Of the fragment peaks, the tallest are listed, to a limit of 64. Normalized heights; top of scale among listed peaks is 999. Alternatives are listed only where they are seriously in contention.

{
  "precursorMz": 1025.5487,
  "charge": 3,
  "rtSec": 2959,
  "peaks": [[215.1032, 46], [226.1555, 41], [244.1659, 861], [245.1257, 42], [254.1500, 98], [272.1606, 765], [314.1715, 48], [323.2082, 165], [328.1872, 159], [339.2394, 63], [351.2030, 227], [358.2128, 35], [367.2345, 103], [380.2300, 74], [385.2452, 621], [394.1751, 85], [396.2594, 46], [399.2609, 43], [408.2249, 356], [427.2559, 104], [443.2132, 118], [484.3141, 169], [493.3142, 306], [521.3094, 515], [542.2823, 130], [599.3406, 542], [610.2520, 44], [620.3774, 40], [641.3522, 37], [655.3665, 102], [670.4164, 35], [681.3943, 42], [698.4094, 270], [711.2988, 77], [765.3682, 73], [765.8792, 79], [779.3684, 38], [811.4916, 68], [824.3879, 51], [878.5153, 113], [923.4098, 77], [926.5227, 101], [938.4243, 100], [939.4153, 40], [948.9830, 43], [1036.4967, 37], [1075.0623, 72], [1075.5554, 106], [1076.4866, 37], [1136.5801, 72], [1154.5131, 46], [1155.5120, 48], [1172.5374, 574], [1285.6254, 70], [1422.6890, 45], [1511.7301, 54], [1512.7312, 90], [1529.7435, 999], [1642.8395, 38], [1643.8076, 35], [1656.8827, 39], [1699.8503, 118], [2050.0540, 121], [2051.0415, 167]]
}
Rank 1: [Carbamidomethyl]-TIIVDVLDVPGPVGIPFLPHNLTTDSC[Carbamidomethyl]K
Probability correct: 0.75
Could also be: none in contention
Observed mass: 3073.624 Da
Fragment matches: [(1529.7435, "y13"), (244.1659, "a2"), (272.1606, "b2"), (385.2452, "b3"), (1172.5374, "y10"), (599.3406, "b5"), (521.3094, "int PGPVGI"), (408.2249, "int PGPVG"), (698.4094, "b6"), (351.2030, "int VPGP"), (484.3141, "b4"), (2051.0415, "y19 iso1"), (328.1872, "int IVD"), (2050.0540, "y19"), (1699.8503, "y15"), (443.2132, "int DVLD"), (1075.5554, "y20++ iso1"), (427.2559, "int IVDV"), (367.2345, "b3-H2O"), (926.5227, "b8"), (938.4243, "y8"), (254.1500, "b2-H2O"), (1512.7312, "y13-NH3"), (394.1751, "y3"), (711.2988, "y6"), (765.3682, "y13++"), (1075.0623, "y20++"), (1285.6254, "y11"), (811.4916, "b7"), (1511.7301, "y13-H2O"), (824.3879, "y7"), (314.1715, "int VDV"), (1155.5120, "y10-NH3"), (215.1032, "int VD"), (610.2520, "y5"), (1642.8395, "y14"), (670.4164, "a6"), (358.2128, "int IPF")]

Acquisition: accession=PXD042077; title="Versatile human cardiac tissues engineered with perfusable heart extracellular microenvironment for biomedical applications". Species sampled: Sus scrofa domesticus. The sample: material: decellularized heart extracellular matrix hydrogel. The peptides come from proteins digested with trypsin. The mass spectrometer used was Q Exactive HF, with HCD as the fragmentation method.